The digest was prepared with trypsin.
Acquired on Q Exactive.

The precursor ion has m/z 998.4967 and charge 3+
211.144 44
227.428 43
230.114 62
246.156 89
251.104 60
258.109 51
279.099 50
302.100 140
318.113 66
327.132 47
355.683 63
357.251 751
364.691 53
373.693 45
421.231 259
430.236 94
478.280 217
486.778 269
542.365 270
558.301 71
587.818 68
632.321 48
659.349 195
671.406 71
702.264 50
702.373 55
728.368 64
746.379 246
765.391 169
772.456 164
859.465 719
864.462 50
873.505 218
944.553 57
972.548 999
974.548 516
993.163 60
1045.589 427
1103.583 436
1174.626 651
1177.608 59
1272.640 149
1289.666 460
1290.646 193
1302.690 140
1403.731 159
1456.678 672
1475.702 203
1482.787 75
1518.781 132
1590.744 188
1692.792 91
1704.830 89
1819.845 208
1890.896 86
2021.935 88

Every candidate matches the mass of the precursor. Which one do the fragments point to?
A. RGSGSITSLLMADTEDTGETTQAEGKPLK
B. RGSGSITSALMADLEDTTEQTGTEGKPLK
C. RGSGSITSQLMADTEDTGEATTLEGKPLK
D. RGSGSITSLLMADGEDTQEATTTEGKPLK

RGSGSITSLLMADGEDTQEATTTEGKPLK, listed as D. How many b and y ions does each candidate match? 19 for A, 8 for B, 7 for C and 28 for D.

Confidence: 99%
Fragment ions: int(PL) 211.144 | int(TQ) 230.114 | int(QE) 258.109 | int(DGE) 302.100 | int(MAD) 318.113 | y3 357.251 | b8-H2O++ 364.691 | b8++ 373.693 | b9-H2O++ 421.231 | b9++ 430.236 | b10++ 486.778 | y5 542.365 | b6 558.301 | b12++ 587.818 | b7 659.349 | y6 671.406 | y13++ 702.373 | b8-H2O 728.368 | b8 746.379 | y7 772.456 | b9 859.465 | y8 873.505 | a10 944.553 | b10 972.548 | y9 974.548 | y10 1045.589 | b11 1103.583 | b12 1174.626 | b13 1289.666 | y12 1302.690 | y13 1403.731 | b15 1475.702 | b16 1590.744 | y16 1704.830 | b18 1819.845 | y18 1890.896 | y19 2021.935